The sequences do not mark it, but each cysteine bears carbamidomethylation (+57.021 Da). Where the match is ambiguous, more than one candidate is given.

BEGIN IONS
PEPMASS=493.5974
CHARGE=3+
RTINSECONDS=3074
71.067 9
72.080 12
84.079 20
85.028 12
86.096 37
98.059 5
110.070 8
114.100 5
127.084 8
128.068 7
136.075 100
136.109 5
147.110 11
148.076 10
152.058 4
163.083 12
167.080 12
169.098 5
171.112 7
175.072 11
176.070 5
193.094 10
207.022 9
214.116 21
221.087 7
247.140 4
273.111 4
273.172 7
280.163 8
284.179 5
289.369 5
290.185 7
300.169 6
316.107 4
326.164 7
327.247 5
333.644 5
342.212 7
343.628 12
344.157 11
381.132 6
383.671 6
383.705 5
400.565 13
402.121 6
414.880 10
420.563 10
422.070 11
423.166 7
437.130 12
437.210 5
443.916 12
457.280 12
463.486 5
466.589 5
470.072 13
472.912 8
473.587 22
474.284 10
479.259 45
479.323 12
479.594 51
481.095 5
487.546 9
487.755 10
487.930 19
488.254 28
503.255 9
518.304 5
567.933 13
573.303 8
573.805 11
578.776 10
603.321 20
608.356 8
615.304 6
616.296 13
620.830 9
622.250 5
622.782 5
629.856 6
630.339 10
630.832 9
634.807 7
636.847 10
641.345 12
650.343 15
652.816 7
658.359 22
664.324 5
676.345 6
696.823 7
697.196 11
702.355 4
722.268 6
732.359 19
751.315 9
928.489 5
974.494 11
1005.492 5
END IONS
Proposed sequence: YGLK[Carbamyl]NKEELWR, good
Modified residues: carbamylation on K4; Monoisotopic mass: 1477.7678 Da; Bonds covered: 7 of 10; Protein match: Small ribosomal subunit protein uS4 (rpsD, I3R8A8); Residues: 32-42; Neutral mass: 1477.770 Da; Residues whose order the peaks leave open: N5-K6, L9-R11
Annotation:
86.096: immonium L/I
136.075: immonium Y
193.094: a2
342.212: int GLK[Carbamyl]
474.284: y3
487.755: y7²⁺
487.930: parent-NH3³⁺
488.254: b4-NH3
503.255: b8²⁺
573.303: y8²⁺
573.805: y8²⁺ 13C
603.321: y4
629.856: y9²⁺
658.359: y10²⁺
732.359: y5
974.494: y7
1005.492: b8

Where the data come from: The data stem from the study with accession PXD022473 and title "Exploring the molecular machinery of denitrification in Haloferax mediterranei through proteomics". Sample: Haloferax mediterranei ATCC 33500. Experimental condition: strain: R-4 (ATCC 33500); material: membrane fraction (detergent micelles); genotype: wild type; treatment: anaerobic with 50 mM nitrate (denitrifying); time: 6 days anaerobic incubation; medium: 20% salt water with 0.5% yeast extract; extract: Triton X-100 solubilised membrane proteins; method: reversed-phase peptide LC, positive ESI QTOF, Auto MS/MS. Protease used: trypsin. The peptide ions were fragmented by CID.